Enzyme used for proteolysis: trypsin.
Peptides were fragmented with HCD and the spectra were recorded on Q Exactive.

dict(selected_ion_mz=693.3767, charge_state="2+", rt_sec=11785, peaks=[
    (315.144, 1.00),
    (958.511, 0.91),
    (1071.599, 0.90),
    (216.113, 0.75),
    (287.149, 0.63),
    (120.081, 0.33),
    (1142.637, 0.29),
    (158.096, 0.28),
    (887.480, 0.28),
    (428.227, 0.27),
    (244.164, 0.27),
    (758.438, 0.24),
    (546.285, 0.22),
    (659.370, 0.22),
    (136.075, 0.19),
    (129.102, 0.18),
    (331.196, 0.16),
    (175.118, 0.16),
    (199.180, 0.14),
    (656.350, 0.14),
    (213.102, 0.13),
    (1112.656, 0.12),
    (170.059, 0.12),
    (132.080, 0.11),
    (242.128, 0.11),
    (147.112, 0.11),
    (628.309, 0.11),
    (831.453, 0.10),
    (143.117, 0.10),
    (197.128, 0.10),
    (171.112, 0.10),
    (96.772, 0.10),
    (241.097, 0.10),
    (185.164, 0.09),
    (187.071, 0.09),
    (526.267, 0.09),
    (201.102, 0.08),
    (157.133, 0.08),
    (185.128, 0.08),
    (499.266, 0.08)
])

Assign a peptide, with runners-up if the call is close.
(cam)-WAIAEVLSQSPK
Confidence: 90%

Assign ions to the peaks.
147.112 -> y1, 244.164 -> y2, 331.196 -> y3, 546.285 -> y5, 659.370 -> y6, 758.438 -> y7, 887.480 -> y8, 958.511 -> y9, 1071.599 -> y10, 1142.637 -> y11, 315.144 -> b2, 428.227 -> b3, 499.266 -> b4, 628.309 -> b5, 129.102 -> y1-H2O, 216.113 -> a1, 287.149 -> a2, 157.133 -> int. AI-CO, 185.128 -> int. AI

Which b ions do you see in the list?
b2, b3, b4 and b5.